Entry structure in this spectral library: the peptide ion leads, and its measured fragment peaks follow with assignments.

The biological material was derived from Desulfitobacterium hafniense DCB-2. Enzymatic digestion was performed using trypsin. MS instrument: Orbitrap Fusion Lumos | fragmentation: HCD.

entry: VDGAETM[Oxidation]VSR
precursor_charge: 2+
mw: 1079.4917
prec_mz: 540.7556
moz: [101.071, 142.087, 158.093, 158.118, 169.098, 173.056, 175.120, 178.249, 178.256, 187.108, 198.088, 215.103, 244.094, 245.125, 262.152, 272.125, 297.157, 315.168, 342.114, 344.194, 361.221, 418.243, 444.258, 465.757, 502.265, 508.776, 545.306, 609.305, 656.339, 674.349, 738.347, 745.387, 784.398, 802.408, 809.385, 858.417, 866.406, 899.424, 917.435, 981.434]
abundance: [5, 5, 5, 6, 19, 15, 23, 13, 10, 32, 8, 35, 7, 10, 21, 29, 16, 5, 5, 5, 13, 15, 13, 5, 7, 26, 45, 25, 13, 52, 20, 12, 8, 100, 6, 5, 16, 15, 82, 21]
ann: [null, null, "y1-NH3", null, null, null, "y1", null, null, "a2", null, "b2", "DGA internal", "y2-NH3", "y2", "b3", null, null, null, "y3-NH3", "y3", null, "y4-CH4SO", null, null, null, "y5-CH4SO", "y5", null, "y6-CH4SO", "y6", "y7-CH4SO", null, "y8-CH4SO", "y7", null, "y8", null, "y9-CH4SO", "y9"]
How sure: confident

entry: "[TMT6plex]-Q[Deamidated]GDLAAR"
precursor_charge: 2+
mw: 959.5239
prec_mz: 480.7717
moz: [112.087, 114.067, 115.087, 116.071, 158.093, 175.120, 178.251, 212.104, 229.130, 230.171, 246.157, 300.168, 331.219, 345.199, 359.214, 366.192, 375.200, 376.278, 430.279, 458.284, 531.264, 587.327, 602.328, 616.349, 617.327, 635.367, 644.348, 687.390, 688.375, 715.385, 716.372, 731.370, 785.383, 786.423, 802.408, 803.405, 805.417, 806.413, 807.402, 863.491]
abundance: [8, 8, 8, 10, 32, 88, 7, 14, 20, 28, 31, 7, 7, 13, 9, 10, 5, 9, 60, 10, 100, 20, 22, 7, 16, 6, 47, 13, 8, 49, 20, 11, 9, 9, 42, 54, 18, 23, 7, 6]
ann: ["R-NH3 immonium", null, null, null, "y1-NH3", "y1", null, null, "y2-NH3", "tag ion", "y2", "y3-NH3", "a1", null, "b1", null, null, null, "y4", null, "b3", null, "y6", "a4", null, null, "b4", "a5", null, "b5", null, null, null, "b6", null, null, null, null, null, null]
How sure: confident